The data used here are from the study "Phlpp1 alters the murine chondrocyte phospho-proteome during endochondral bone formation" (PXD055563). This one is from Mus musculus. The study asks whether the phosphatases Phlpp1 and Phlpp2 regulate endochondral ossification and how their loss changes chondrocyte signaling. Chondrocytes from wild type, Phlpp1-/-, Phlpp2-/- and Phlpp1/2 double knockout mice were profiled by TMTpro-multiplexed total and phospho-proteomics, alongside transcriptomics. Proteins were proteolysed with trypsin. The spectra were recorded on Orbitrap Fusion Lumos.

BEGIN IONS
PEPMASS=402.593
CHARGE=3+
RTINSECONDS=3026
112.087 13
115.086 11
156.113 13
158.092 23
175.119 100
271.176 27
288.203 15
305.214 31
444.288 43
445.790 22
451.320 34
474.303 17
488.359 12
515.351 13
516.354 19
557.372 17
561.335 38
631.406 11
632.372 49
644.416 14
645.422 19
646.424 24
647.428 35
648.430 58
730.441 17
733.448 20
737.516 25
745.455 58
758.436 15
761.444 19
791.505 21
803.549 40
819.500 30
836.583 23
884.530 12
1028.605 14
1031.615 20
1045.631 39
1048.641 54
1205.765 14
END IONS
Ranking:
1. [+304.2071]-RLASSVLR, very strong, 99%
Modifications: a TMTpro tag on the N-terminus; Formula: C46[13C]7H97N15[15N]2O14; Theoretical neutral mass: 1204.7576 Da; Bond coverage: 7 of 7; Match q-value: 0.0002; Observed mass: 1204.757 Da
Identified fragments: {"175.119": "y1 +R", "288.203": "y2 +L", "474.303": "y4 +SV", "561.335": "y5 +S", "632.372": "y6 +A", "745.455": "y7 +L", "819.500": "b5", "158.092": "y1-NH3", "271.176": "y2-NH3", "557.372": "b2-NH3", "791.505": "a5", "1205.765": "parent", "112.087": "immonium R-NH3", "305.214": "intact tag"}